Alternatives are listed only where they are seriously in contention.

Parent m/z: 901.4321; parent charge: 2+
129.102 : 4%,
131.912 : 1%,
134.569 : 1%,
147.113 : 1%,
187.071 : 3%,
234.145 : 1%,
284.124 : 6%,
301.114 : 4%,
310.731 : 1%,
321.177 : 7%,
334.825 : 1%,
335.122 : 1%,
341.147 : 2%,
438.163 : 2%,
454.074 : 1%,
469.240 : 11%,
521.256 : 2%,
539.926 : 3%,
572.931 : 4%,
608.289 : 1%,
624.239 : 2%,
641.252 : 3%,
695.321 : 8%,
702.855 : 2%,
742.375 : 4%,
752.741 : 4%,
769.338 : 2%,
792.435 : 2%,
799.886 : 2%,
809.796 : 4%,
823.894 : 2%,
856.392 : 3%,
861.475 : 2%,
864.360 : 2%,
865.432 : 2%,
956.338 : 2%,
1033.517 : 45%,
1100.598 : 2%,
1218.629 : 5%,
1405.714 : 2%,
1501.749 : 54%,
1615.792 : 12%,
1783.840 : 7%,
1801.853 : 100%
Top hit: GENPGE[Carbamidomethyl]KPAAVSSAESSK
How sure: speculative, 35%
Lower-ranked matches: GENPGEK[Carbamidomethyl]PAAVSSAESSK, speculative, 35%
Localization is not certain.
Neutral mass: 1800.850 Da
Peak annotations (first sequence): 129.102 y1-H2O, 147.113 y1, 187.071 b2, 234.145 y2, 301.114 b3, 321.177 y3, 341.147 internal ENP, 438.163 b5-NH3, 469.240 internal PGE[Carbamidomethyl]K, 521.256 y5, 608.289 y6, 641.252 b6, 695.321 y7, 702.855 y14^2, 742.375 y15-H2O^2, 799.886 y16-NH3^2, 865.432 y9, 1033.517 y11, 1501.749 y15, 1615.792 y16, 1801.853 parent

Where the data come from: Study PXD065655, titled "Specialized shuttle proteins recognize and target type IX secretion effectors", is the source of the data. Organism(s): Flavobacterium johnsoniae. Recorded for this sample: strain: CJ1827 (streptomycin-resistant derivative of ATCC 17061); material: cell lysate; medium: Casitone Yeast Extract (CYE); extract: anti-GFP co-immunoprecipitation after DSSO cross-linking. The proteins underwent trypsin digestion. Mass spectrometer used: Q Exactive Plus. Peaks come from MaxQuant's processed lists, in which most multiply charged fragments are given as 1+.